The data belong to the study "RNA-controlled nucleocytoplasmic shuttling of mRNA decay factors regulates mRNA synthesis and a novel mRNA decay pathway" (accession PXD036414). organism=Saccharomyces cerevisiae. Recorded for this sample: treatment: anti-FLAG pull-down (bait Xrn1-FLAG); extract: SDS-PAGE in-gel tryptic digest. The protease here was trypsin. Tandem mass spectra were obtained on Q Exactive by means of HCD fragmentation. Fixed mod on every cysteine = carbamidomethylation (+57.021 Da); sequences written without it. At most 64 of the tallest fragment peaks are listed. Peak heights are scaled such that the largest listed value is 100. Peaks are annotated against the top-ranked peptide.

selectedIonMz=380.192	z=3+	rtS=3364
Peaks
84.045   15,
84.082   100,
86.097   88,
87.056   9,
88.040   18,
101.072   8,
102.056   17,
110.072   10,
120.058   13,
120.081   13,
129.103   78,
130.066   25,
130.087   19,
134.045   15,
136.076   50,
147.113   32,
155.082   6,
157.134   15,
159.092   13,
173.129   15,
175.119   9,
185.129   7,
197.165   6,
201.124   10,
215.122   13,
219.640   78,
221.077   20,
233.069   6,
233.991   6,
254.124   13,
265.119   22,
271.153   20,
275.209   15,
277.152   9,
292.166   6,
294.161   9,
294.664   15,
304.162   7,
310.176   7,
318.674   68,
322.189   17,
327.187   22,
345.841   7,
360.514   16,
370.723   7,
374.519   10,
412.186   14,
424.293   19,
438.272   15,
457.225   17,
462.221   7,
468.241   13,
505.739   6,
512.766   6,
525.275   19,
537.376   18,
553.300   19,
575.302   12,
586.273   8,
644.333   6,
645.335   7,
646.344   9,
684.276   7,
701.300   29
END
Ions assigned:
  84.045 Imm-E-18
  84.082 Imm-K-17
  87.056 a1
  88.040 Imm-D
  102.056 Imm-E
  129.103 y1-18
  130.087 y1-17
  136.076 Imm-Y
  147.113 y1
  159.092 Imm-W
  219.640 y3^2+
  254.124 b2-17
  271.153 b2
  275.209 y2
  277.152 y4^2+
  374.519 parent-17^3+
  438.272 y3
  512.766 y7^2+
  553.300 y4
  586.273 b4
  684.276 b5-17
  701.300 b5
Best candidate: NRWEDYKK (99%)
Modified residues: none; Theoretical neutral mass: 1137.5567 Da; Explained intensity: 48%; Bond coverage: 6 of 7; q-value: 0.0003; Protein: Nucleolar protein 4 (NOP4, P37838); Protein positions: 227-234; Species: Saccharomyces cerevisiae; Precursor neutral mass: 1137.554 Da; Residues the ladder does not order: W3-E4